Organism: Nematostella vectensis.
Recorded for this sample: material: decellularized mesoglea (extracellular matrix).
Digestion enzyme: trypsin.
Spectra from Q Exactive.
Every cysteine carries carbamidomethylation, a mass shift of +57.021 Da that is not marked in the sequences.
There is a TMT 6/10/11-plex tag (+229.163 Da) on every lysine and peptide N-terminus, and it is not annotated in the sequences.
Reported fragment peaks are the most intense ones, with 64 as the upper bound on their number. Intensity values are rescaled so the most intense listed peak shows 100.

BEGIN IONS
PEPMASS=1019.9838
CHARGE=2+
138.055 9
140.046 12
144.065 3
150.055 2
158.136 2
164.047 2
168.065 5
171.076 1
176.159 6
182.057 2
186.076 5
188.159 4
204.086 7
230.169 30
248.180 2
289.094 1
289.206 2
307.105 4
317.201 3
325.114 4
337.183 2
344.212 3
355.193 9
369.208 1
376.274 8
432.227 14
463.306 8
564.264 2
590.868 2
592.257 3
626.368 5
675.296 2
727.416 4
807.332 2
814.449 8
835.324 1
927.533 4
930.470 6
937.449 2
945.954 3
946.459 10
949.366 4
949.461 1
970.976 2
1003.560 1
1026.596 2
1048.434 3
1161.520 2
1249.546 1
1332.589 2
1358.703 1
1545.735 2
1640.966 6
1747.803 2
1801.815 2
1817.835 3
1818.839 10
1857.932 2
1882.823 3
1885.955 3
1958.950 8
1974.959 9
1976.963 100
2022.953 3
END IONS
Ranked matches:
* SDCM[Oxidation]CNVLSTYSK (confidence 99%)
Precursor mass error: -2.2 ppm | Explained intensity: 28% | Observed mass: 2037.953 Da | Residues the ladder does not order: M4-N6
Assignments: y1 at 376.27 | y2 at 463.31 | y3 at 626.37 | y4 at 727.42 | y5 at 814.45 | y6 at 927.53 | y7 at 1026.60 | b1 at 317.20 | b2 at 432.23 | b3 at 592.26 | b4-CH4SO at 675.30 | b5-CH4SO at 835.32 | b6-CH4SO at 949.37 | b7-CH4SO at 1048.43 | b8-CH4SO at 1161.52 | a1 at 289.21 | a3 at 564.26 | whole tag at 230.17